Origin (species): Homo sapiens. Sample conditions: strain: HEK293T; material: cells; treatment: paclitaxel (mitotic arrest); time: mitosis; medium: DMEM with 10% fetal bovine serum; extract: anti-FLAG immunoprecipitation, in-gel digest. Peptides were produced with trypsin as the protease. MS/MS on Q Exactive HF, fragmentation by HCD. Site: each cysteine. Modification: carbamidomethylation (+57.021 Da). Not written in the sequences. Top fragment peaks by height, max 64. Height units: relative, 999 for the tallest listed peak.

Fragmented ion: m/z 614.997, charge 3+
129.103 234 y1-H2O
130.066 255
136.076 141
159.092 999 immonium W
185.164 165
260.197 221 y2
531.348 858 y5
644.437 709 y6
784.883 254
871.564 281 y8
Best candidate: ENLEWNWNLIGTILK (0.90)
Formula: C86H131N21O24 | Monoisotopic mass: 1841.9676 Da | Share of listed intensity explained: 80% | Cleavages seen: 4 of 14 | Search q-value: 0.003 | Source protein: Rapamycin-insensitive companion of mTOR (RICTOR, Q6R327) | Protein positions: 542-556 | Protein's organism: Homo sapiens | Precursor neutral mass: 1841.969 Da | Residues whose order the peaks leave open: E1-W7, N8-L9, G11-I13, L14-K15